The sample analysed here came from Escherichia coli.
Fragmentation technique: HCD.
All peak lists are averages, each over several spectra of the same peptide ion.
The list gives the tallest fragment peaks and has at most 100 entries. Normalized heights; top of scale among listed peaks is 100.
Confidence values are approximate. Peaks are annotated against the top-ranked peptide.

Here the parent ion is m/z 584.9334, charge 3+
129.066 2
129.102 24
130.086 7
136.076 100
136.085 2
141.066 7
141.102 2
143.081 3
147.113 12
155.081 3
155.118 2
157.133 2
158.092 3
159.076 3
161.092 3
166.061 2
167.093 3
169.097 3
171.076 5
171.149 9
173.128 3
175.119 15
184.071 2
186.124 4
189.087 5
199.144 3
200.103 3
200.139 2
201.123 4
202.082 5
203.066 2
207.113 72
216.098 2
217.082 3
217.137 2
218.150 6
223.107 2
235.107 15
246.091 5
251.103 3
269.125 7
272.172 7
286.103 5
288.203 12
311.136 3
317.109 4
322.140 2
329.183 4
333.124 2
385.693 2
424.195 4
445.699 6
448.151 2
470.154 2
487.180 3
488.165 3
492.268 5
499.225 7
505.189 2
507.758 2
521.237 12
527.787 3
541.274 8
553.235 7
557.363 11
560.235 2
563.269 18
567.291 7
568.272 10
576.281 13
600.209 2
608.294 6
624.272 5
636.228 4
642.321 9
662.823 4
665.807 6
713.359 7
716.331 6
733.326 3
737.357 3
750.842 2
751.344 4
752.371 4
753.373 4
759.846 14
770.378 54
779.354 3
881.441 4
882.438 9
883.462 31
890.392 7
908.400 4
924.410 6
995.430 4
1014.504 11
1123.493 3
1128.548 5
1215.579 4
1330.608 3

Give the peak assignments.
136.076 is Imm-Y, 207.113 is a2, 770.378 is y7, 883.462 is y8, 129.102 is y1-H2O, 235.107 is b2, 759.846 is y14^2, 147.113 is y1, 1014.504 is y9, 642.321 is y5, 541.274 is y4, 130.086 is y1-NH3, 713.359 is y6, 608.294 is y11^2, 665.807 is y12^2, 218.150 is y2, 716.331 is y13^2, 171.076 is internal-ST-H2O, 189.087 is internal-ST, 1128.548 is y10, 202.082 is internal-SN, 246.091 is internal-NM, 317.109 is internal-DSN, 752.371 is y7-H2O, 1215.579 is y11, 329.183 is y3-H2O, 201.123 is y2-NH3, 424.195 is internal-GATH(cam), 1330.608 is y12, 161.092 is internal-ST-CO, 251.103 is internal-YS, 217.082 is internal-TD, 333.124 is internal-SNM, 223.107 is internal-YS-CO, 750.842 is y14-H2O^2, 184.071 is internal-SN-H2O, 129.066 is internal-GA, 385.693 is y7^2, 448.151 is internal-DSNM, 200.139 is y2-H2O, 507.758 is y9^2, 203.066 is internal-DS, 322.140 is b3

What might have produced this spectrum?
1) AYSTDSNMLGATH(cam)EAK	95%